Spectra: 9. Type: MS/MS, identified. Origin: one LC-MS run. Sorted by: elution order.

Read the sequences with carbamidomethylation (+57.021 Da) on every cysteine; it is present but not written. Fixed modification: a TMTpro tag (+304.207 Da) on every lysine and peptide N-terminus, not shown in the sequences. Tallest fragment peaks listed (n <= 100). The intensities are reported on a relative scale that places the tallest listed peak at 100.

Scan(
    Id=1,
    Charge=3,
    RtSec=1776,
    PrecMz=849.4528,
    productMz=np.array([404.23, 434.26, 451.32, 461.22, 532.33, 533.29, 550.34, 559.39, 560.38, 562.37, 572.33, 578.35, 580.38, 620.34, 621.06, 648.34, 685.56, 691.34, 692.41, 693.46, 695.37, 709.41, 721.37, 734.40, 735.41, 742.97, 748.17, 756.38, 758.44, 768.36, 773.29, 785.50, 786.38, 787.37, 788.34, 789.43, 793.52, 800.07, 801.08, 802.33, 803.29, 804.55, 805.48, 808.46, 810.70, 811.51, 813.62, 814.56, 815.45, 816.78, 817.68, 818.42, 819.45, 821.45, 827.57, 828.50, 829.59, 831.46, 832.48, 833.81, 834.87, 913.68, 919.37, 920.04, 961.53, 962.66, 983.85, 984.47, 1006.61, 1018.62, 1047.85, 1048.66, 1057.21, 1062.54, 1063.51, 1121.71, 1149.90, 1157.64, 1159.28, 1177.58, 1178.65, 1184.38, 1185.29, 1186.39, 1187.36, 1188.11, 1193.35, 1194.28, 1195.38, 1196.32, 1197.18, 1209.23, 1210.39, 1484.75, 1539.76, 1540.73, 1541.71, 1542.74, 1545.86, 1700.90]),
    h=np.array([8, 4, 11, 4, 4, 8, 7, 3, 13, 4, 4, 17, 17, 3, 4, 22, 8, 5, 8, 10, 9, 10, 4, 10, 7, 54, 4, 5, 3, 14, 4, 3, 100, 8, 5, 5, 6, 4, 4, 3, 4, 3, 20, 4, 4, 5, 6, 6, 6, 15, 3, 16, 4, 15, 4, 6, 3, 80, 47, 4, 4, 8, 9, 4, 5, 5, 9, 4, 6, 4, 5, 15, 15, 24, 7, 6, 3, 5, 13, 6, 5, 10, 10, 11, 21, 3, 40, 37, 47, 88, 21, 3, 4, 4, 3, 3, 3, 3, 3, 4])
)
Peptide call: ETSVSKEDTDHEEK
Match confidence: 99%
Cleavages seen: 11 of 13
Fragment assignments:
ion	m/z
y1	451.32
y2-H2O	562.37
y2	580.38
b7 2+	685.56
y3-NH3	692.41
a4 or b13-H2O 3+	693.46
y3	709.41
b4	721.37
b8-NH3 2+ or b8-H2O 2+	734.40
b8 2+	742.97
b9 2+	793.52
b5	808.46
y4-H2O	828.50
y4-H2O isotope	829.59
y10 2+	913.68
b11 2+	919.37
y5	961.53
b12 2+	983.85
y12 2+	1006.61
b13 2+	1048.66
y13 2+	1057.21
y6	1062.54
y6 isotope	1063.51
y7	1177.58
y7 isotope	1178.65
b8	1484.75
b10	1700.90

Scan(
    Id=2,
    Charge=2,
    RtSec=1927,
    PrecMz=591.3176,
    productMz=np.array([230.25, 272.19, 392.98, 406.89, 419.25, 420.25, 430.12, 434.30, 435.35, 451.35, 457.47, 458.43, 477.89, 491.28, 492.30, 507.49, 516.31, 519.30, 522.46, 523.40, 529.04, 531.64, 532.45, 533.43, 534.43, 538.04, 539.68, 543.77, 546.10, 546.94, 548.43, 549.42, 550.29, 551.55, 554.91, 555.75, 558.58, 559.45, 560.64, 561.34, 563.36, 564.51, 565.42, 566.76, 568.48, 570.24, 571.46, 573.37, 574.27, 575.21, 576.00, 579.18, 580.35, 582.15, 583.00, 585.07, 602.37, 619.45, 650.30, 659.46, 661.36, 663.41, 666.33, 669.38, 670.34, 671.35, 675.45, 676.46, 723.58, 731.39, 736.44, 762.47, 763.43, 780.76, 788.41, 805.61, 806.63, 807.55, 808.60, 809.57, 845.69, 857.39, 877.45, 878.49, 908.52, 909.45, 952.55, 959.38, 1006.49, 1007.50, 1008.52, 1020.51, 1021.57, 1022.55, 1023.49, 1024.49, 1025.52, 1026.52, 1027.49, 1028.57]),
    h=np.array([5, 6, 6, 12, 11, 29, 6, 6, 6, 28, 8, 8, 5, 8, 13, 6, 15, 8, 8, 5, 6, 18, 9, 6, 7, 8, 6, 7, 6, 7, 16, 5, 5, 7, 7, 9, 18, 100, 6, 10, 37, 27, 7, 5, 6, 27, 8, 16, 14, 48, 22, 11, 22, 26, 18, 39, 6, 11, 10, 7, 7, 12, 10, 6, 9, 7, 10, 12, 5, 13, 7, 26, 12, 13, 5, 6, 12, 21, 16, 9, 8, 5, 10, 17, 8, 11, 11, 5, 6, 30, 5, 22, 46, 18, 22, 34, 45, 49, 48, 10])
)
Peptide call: NLSGMAER
Match confidence: 85%
Cleavages seen: 7 of 7
Fragment assignments:
ion	m/z
b1	419.25
y5	563.36
b3-NH3	602.37
b3	619.45
y6	650.30
b4-NH3	659.46
b4	676.46
b5	807.55
b6	878.49
b7	1007.50
b7 isotope	1008.52

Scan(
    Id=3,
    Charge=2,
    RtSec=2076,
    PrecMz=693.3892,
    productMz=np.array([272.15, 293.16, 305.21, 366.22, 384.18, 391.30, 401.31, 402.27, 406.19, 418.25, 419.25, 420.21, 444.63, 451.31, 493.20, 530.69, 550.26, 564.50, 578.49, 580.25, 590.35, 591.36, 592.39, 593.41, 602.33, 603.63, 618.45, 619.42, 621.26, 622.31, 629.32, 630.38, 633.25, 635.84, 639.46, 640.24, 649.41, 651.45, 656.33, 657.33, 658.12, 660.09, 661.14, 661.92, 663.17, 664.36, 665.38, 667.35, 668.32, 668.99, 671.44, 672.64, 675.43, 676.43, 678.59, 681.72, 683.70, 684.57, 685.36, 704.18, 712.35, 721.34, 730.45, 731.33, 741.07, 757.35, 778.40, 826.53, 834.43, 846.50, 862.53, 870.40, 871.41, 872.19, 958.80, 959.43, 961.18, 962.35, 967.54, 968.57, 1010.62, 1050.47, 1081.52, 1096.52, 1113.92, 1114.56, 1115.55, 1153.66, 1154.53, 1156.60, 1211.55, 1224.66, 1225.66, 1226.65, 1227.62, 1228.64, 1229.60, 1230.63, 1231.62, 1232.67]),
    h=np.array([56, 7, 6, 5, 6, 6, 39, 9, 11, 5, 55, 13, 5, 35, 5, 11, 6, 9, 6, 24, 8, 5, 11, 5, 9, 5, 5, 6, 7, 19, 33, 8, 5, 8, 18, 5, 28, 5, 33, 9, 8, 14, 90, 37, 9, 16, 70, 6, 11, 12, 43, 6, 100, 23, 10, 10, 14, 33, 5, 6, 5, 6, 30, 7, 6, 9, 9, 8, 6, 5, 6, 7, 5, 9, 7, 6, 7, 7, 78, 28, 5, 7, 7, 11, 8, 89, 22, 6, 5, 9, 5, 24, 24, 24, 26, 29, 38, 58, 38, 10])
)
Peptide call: NPLTPASEPR
Match confidence: 99%
Cleavages seen: 7 of 9
Fragment assignments:
ion	m/z
y2	272.15
y3-NH3	384.18
a1	391.30
y3	401.31
y3 isotope	402.27
b1	419.25
b1 isotope	420.21
b3	629.32
b3 isotope	630.38
y6	656.33
y6 isotope	657.33
precursor-H2O 2+	684.57
b4-H2O	712.35
b4	730.45
b4 isotope	731.33
y7	757.35
y8	870.40
y9	967.54
b8-H2O	1096.52
b8	1114.56
b8 isotope	1115.55
b9	1211.55

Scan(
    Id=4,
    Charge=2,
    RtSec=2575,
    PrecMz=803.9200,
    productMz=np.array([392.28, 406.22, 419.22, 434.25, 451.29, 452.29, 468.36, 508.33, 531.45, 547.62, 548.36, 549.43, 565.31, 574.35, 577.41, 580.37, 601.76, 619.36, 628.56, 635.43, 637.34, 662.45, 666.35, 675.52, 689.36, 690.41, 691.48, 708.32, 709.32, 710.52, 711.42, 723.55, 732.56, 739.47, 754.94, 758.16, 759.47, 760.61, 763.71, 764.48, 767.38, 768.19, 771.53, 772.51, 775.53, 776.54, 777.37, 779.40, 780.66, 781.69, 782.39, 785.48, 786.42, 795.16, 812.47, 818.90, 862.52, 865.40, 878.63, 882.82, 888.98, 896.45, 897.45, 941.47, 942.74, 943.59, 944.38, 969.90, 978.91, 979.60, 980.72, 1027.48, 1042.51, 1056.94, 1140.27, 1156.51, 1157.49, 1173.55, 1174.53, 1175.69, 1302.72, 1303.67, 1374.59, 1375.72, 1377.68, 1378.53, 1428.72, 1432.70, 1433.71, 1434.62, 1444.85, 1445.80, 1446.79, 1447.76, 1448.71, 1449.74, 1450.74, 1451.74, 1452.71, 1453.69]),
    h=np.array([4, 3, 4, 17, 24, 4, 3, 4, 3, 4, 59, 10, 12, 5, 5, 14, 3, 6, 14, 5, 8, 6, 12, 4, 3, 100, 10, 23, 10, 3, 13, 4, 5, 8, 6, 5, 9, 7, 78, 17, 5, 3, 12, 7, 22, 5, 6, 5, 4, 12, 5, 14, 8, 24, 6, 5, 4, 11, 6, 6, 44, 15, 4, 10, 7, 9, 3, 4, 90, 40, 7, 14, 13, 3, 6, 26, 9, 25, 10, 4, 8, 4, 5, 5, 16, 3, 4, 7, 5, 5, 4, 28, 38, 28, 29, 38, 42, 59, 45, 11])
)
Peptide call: EMTETMEK
Match confidence: 90%
Cleavages seen: 7 of 7
Fragment assignments:
ion	m/z
a1	406.22
b1	434.25
y1	451.29
y1 isotope	452.29
b2	565.31
y2	580.37
b3	666.35
y3	711.42
a4	767.38
b4-H2O	777.37
precursor-H2O 2+	795.16
y4	812.47
b5	896.45
b5 isotope	897.45
y5	941.47
b6	1027.48
y6	1042.51
b7	1156.51
b7 isotope	1157.49
y7	1173.55
y7 isotope	1174.53

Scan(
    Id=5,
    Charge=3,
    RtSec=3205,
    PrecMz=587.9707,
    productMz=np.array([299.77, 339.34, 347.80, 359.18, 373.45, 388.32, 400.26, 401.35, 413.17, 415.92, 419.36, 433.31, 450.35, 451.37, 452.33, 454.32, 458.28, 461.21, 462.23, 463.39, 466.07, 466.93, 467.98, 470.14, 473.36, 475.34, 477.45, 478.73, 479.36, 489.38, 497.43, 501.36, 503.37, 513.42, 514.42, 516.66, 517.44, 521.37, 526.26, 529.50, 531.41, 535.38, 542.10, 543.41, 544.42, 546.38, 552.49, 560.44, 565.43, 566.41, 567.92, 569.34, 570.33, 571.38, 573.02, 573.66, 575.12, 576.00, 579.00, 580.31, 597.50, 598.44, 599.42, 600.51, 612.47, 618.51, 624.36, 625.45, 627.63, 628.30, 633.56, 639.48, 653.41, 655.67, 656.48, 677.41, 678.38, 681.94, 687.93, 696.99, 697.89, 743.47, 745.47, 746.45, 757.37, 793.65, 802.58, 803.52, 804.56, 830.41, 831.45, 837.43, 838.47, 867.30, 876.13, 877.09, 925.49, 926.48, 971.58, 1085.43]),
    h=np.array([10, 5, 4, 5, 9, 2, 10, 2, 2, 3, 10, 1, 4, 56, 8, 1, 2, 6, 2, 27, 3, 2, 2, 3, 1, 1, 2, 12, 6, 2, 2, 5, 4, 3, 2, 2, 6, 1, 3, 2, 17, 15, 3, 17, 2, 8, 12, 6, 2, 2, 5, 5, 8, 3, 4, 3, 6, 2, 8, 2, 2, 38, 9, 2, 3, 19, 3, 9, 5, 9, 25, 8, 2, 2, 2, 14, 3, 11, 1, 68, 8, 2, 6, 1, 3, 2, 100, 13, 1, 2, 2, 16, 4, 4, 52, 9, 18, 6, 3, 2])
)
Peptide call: QLMCPAEDLPQR
Match confidence: 90%
Cleavages seen: 7 of 11
Fragment assignments:
ion	m/z
y3	400.26
y3 isotope	401.35
b4 2+	419.36
y8 2+	463.39
b6 2+	503.37
y4	513.42
y9 2+	543.41
b2	546.38
b7 2+	567.92
b8 2+	625.45
y5	628.30
b3	677.41
b3 isotope	678.38
b9 2+	681.94
y6	757.37
b4	837.43
b4 isotope	838.47
y8	925.49
y8 isotope	926.48
y9	1085.43

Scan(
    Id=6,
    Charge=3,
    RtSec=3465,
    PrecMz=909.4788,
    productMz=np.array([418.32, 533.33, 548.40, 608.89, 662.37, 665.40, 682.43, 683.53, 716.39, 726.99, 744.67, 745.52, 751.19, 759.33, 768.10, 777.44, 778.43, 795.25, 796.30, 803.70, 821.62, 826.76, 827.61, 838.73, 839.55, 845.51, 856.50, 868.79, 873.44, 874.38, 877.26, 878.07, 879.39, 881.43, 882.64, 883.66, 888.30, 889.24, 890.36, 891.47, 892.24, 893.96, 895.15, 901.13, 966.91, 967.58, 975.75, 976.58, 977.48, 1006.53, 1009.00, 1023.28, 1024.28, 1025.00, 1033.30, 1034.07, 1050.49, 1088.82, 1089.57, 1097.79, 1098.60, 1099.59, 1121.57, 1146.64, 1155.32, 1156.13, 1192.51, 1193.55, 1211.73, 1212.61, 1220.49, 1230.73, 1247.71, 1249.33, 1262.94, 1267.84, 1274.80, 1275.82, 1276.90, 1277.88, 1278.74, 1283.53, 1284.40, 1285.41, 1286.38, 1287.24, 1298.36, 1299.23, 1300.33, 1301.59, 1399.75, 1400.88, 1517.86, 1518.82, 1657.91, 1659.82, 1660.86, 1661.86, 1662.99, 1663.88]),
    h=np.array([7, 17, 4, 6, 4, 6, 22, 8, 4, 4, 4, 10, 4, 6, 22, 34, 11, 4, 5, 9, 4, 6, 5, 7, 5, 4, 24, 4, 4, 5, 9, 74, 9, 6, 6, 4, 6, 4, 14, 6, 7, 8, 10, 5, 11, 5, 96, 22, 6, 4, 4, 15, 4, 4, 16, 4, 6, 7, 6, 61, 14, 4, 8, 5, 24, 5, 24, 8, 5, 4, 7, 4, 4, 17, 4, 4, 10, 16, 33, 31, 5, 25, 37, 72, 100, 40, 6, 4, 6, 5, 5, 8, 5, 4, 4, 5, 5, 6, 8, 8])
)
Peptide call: LDEDLCAAPANGGNVSRPPVTLR
Match confidence: 99%
Cleavages seen: 10 of 22
Fragment assignments:
ion	m/z
b1	418.32
b2	533.33
b3	662.37
y6-NH3	665.40
y6	682.43
y6 isotope	683.53
y15 2+	768.10
b4	777.44
b4 isotope	778.43
y16 2+	803.70
b5	890.36
b5 isotope	891.47
y19 2+	975.75
b17 2+	1023.28
y20 2+	1033.30
b6	1050.49
y21 2+	1097.79
b7	1121.57
y22 2+	1155.32
b8	1192.51
b8 isotope	1193.55
b22 2+	1276.90
y15-NH3	1517.86
y15-NH3 isotope	1518.82

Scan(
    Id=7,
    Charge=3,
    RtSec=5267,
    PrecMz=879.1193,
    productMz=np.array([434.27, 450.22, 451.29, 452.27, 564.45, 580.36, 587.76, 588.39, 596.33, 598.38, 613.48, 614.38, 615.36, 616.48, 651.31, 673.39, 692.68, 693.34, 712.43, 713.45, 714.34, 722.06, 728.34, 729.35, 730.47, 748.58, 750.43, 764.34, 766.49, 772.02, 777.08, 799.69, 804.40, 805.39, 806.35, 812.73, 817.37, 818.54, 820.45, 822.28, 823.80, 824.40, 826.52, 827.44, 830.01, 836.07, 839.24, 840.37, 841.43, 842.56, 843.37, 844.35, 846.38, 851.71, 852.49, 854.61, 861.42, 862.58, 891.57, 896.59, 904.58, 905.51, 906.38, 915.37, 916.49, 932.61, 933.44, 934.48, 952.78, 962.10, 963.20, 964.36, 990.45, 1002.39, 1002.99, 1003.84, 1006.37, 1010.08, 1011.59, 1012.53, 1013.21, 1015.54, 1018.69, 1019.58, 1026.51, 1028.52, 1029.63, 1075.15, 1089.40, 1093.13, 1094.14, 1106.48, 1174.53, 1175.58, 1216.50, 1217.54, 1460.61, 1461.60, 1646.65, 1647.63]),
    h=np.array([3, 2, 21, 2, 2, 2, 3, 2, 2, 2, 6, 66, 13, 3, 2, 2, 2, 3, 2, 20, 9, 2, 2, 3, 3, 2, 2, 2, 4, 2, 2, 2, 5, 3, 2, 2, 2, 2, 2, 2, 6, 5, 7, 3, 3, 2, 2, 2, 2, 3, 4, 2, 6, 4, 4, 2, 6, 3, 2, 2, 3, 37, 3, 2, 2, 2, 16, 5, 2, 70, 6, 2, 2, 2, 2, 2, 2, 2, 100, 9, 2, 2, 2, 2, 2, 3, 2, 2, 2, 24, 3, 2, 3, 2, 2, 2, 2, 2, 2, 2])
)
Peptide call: EGAEIEPWEDADYLVYK
Match confidence: 99%
Cleavages seen: 9 of 16
Fragment assignments:
ion	m/z
y1	451.29
y1 isotope	452.27
y7 2+	588.39
y2	614.38
y2 isotope	615.36
y3	713.45
y3 isotope	714.34
b11 2+	766.49
b5	804.40
b5 isotope	805.39
y4	826.52
y4 isotope	827.44
b13 2+	905.51
b6	933.44
b6 isotope	934.48
b14 2+	962.10
b15 2+	1011.59
y14-H2O 2+	1028.52
b16 2+	1093.13
b12	1646.65
b12 isotope	1647.63

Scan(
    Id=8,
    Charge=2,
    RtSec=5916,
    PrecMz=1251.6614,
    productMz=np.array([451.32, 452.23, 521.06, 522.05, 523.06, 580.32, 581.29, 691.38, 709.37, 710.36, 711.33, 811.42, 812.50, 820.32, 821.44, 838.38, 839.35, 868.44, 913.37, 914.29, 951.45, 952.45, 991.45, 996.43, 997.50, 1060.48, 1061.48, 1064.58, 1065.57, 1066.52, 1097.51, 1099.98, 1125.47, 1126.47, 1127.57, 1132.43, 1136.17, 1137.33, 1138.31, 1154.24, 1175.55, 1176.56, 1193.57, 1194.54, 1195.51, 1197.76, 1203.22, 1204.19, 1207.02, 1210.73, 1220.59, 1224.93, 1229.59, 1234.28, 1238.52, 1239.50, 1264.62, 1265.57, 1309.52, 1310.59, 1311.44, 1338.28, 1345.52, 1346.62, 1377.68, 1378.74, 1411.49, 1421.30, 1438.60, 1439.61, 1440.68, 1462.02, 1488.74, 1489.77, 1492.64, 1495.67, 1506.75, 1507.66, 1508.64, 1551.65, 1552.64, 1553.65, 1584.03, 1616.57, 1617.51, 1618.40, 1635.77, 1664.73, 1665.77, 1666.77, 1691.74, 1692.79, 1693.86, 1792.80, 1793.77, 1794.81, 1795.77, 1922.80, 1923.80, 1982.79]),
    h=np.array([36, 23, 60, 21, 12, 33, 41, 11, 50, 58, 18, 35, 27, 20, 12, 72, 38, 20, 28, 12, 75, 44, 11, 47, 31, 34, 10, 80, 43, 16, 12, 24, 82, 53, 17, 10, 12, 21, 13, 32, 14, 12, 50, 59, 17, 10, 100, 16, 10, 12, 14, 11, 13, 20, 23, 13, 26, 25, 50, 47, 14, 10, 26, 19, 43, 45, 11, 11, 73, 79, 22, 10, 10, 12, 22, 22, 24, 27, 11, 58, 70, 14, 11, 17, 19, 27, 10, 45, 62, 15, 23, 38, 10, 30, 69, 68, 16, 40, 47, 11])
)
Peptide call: FEETGQELAELLEEEK
Match confidence: 99%
Cleavages seen: 15 of 15
Fragment assignments:
ion	m/z
y1	451.32
b1	452.23
y2	580.32
b2	581.29
y3-H2O	691.38
y3	709.37
b3	710.36
b3 isotope	711.33
b4	811.42
y4-H2O	820.32
y4-H2O isotope	821.44
y4	838.38
y4 isotope	839.35
b5	868.44
y5	951.45
y5 isotope	952.45
b6	996.43
b6 isotope	997.50
y6	1064.58
y6 isotope	1065.57
a7	1097.51
b7	1125.47
b7 isotope	1126.47
y7-H2O	1175.55
y7	1193.57
b8-H2O	1220.59
b8	1238.52
b8 isotope	1239.50
y8	1264.62
y8 isotope	1265.57
b9	1309.52
b9 isotope	1310.59
y9	1377.68
y9 isotope	1378.74
b10	1438.60
b10 isotope	1439.61
y10-H2O	1488.74
y10-NH3	1489.77
y10	1506.75
y10 isotope	1507.66
b11	1551.65
b11 isotope	1552.64
b12	1664.73
y12	1691.74
y13	1792.80
b13	1793.77
b13 isotope	1794.81
b14	1922.80
b14 isotope	1923.80

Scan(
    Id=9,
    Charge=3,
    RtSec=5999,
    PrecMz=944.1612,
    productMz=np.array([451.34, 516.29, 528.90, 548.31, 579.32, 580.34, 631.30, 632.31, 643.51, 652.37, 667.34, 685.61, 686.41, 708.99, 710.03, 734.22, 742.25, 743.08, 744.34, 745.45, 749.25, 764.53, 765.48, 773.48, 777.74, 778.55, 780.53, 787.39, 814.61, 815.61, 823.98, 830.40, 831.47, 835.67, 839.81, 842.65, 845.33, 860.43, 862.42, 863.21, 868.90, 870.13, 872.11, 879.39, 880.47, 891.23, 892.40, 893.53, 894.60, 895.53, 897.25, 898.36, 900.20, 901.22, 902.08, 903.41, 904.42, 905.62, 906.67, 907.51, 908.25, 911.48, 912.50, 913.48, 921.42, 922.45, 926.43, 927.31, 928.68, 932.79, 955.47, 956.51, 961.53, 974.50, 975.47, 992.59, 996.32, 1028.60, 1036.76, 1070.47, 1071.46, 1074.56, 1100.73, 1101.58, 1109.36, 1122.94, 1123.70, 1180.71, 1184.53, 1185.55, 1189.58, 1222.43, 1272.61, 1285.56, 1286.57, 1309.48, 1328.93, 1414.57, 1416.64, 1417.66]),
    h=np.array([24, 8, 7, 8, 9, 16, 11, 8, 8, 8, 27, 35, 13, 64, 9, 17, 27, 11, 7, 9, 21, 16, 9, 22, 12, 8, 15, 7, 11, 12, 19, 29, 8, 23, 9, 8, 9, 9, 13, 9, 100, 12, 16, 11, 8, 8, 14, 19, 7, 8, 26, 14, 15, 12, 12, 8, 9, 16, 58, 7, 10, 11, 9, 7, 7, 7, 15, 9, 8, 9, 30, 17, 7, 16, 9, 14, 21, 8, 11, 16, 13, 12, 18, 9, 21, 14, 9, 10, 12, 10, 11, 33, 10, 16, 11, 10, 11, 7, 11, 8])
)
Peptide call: VVELDTLDNLETNDPNLDDLLR
Match confidence: 90%
Cleavages seen: 14 of 21
Fragment assignments:
ion	m/z
y4	516.29
y5	631.30
y11 2+	643.51
b10 2+	708.99
y6	744.34
b4	745.45
y13 2+ or b11-H2O 2+	764.53
b11 2+	773.48
b12 2+	823.98
b5	860.43
y8	955.47
y8 isotope	956.51
b6	961.53
y9	1070.47
y9 isotope	1071.46
b7	1074.56
y10	1184.53
y10 isotope	1185.55
b8	1189.58
y11	1285.56
y11 isotope	1286.57
b21 2+	1328.93
y12	1414.57
b10	1416.64
b10 isotope	1417.66

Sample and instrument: In terms of species, the sample is from Homo sapiens. Experimental condition: material: retina (macular punch inferior to fovea); mixed in multiplex: post-mortem interval 12 h and 18 h, 7 donors; fraction: high pH fraction 21% acetonitrile. Proteins were digested with trypsin. Data were collected with CID fragmentation on Orbitrap Eclipse. Fragment tolerance: 0.5 m/z.